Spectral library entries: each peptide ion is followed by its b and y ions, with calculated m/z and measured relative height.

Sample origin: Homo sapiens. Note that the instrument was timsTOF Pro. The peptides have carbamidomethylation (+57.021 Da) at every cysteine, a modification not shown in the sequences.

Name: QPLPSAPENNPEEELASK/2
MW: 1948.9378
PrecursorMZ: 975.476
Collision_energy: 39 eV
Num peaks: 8
305.18 87 y3
339.20 100 b3
523.29 43 b5
594.32 24 b6
676.35 76 y6
902.45 34 y8
1016.49 28 y9
1356.63 89 y12

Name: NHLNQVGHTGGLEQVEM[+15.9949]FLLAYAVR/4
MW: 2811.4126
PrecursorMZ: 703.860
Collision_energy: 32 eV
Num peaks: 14
365.19 48 b3
508.29 96 y4
579.32 48 y5
614.81 93 b12^2+
692.41 60 y6
743.36 46 b14^2+
763.38 55 b7
792.90 49 b15^2+
805.49 26 y7
857.42 65 b16^2+
952.56 10 y8
1004.47 100 b18^2+
1099.60 22 y9
1103.57 42 y20^2+

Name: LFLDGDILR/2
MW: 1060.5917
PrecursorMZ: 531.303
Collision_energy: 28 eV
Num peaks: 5
261.16 100 b2
401.29 44 y3
573.34 33 y5
688.36 16 y6
801.45 16 y7

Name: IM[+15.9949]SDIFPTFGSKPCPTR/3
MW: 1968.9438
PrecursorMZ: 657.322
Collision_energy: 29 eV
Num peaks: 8
576.27 89 b5
697.85 42 y12^2+
723.34 100 b6
799.37 86 b14^2+
847.90 70 b15^2+
855.42 60 y15^2+
898.42 33 b16^2+
921.44 60 b8

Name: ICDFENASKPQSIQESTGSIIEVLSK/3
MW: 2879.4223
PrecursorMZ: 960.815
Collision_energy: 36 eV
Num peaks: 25
274.12 25 b2
575.34 60 y5
645.79 100 b11^2+
665.26 29 b5
688.42 33 y6
695.87 37 y13^2+
745.85 39 b13^2+
779.30 29 b6
801.51 47 y7
809.88 45 b14^2+
850.34 53 b7
874.40 32 b15^2+
888.54 29 y8
908.49 49 y17^2+
917.92 14 b16^2+
937.37 26 b8
945.56 52 y9
968.44 41 b17^2+
1040.47 42 b19^2+
1046.61 51 y10
1108.59 25 y21^2+
1133.64 11 y11
1246.65 48 y23^2+
1262.68 38 y12
1304.16 69 y24^2+

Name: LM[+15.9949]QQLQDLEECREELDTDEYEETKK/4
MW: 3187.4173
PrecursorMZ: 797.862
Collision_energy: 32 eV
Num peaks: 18
261.13 78 b2
376.26 64 y3
389.19 48 b3
399.21 100 y6^2+
505.30 31 y4
517.24 51 b4
571.76 57 y9^2+
630.33 49 b5
634.34 48 y5
797.40 52 y6
873.41 50 b7
909.90 91 b14^2+
972.93 33 y15^2+
986.50 45 b8
1023.96 51 b16^2+
1101.97 38 y17^2+
1158.51 62 y18^2+
1216.03 57 y19^2+

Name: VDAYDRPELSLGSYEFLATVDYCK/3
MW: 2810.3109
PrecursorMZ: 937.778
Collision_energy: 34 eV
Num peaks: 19
286.14 81 b3
409.20 15 b7^2+
558.77 57 y9^2+
684.30 16 y5
748.34 56 y12^2+
783.88 62 b14^2+
785.35 50 y6
848.40 87 b15^2+
856.39 74 y7
876.91 28 y15^2+
921.93 64 b16^2+
933.45 100 y16^2+
969.47 27 y8
978.47 76 b17^2+
1013.99 41 b18^2+
1059.51 24 b9
1116.54 65 y9
1259.63 37 b11
1408.65 38 y11

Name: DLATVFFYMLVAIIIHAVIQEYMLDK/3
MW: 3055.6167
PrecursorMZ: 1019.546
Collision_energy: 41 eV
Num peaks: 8
401.20 93 b4
500.27 39 b5
647.34 100 b6
673.84 56 y11^2+
786.93 61 y13^2+
794.41 78 b7
878.99 57 y15^2+
957.47 59 b8